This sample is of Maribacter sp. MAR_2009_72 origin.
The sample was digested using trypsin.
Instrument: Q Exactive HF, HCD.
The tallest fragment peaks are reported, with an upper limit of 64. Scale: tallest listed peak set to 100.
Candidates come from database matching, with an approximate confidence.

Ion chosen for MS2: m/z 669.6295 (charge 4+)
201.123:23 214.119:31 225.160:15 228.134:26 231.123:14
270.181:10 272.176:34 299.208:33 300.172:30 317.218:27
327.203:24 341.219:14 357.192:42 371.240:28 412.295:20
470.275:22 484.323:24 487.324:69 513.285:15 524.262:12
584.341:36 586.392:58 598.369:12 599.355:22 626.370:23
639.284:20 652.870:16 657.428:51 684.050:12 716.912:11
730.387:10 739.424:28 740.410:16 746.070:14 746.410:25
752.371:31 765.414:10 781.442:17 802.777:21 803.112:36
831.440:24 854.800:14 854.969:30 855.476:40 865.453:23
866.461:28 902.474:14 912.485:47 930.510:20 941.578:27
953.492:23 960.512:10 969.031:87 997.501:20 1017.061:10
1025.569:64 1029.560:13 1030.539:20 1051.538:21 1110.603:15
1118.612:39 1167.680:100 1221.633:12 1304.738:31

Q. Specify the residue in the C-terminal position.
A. Lysine, K.

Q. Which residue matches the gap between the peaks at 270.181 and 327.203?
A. The step is 57.022; glycine (G) has residue mass 57.021 and matches it.

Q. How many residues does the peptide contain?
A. Number of residues: 25.

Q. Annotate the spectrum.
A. y3 +GLK 317.218, y5 +GL 487.324, y6 +V 586.392, y7 +A 657.428, y10 +GNI 941.578, y12 +PE 1167.680, y12 2+ 584.341, y13 +H 1304.738, y13 2+ 652.870, y14 2+ +K 716.912, y15 2+ +E 781.442, y16 2+ +F 854.969, y17 2+ +D 912.485, y18 2+ +L 969.031, y19 2+ +L 1025.569, y19 3+ 684.050, y20 2+ +W 1118.612, y20 3+ 746.070, y22 3+ +GL 802.777, y24 3+ +GV 854.800, b3 +LGV 270.181, b4 +G 327.203, b6 +LW 626.370, b17 2+ 953.492, b20 3+ +IAV 730.387, y3-H2O 299.208, y4-H2O 412.295, y18-NH3 2+ 960.512, y19-NH3 2+ 1017.061, b13-NH3 2+ 746.410, a6 598.369, int(GVG) 214.119, int(NI) 228.134, int(LW-CO) 272.176, int(LW) 300.172, int(IAVG) 341.219, int(GLW) 357.192, int(GLWL) 470.275, y22 3+ isotope 803.112, y16 2+ isotope 855.476

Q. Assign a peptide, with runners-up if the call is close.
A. LGVGLWLLDFEKHPEGNIAVGLGLK
Match probability: 0.99